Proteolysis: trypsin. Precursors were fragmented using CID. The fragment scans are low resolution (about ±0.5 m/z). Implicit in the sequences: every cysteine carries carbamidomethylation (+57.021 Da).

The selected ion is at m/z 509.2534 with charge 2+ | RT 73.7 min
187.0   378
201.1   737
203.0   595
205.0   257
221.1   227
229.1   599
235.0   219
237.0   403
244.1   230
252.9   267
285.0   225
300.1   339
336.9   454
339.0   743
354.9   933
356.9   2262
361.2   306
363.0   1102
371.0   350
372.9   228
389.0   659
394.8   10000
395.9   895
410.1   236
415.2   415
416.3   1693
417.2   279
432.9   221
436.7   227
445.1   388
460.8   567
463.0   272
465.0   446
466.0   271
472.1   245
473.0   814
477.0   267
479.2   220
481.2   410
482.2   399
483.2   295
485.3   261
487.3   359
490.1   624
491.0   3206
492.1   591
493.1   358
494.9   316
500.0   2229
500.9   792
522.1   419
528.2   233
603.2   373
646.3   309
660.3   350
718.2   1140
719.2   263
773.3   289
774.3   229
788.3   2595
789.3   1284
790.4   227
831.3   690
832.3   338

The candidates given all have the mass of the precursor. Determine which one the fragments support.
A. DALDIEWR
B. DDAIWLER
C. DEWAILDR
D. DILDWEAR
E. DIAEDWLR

A; DALDIEWR.

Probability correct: 0.98
Assigned peaks:
m/z 187.0: b2
m/z 300.1: b3
m/z 361.2: y2
m/z 415.2: b4
m/z 416.3: y6²⁺
m/z 472.1: y3-H2O
m/z 473.0: y3-NH3
m/z 490.1: y3
m/z 500.0: precursor-H2O²⁺
m/z 528.2: b5
m/z 603.2: y4
m/z 718.2: y5
m/z 719.2: y5+i
m/z 831.3: y6
m/z 832.3: y6+i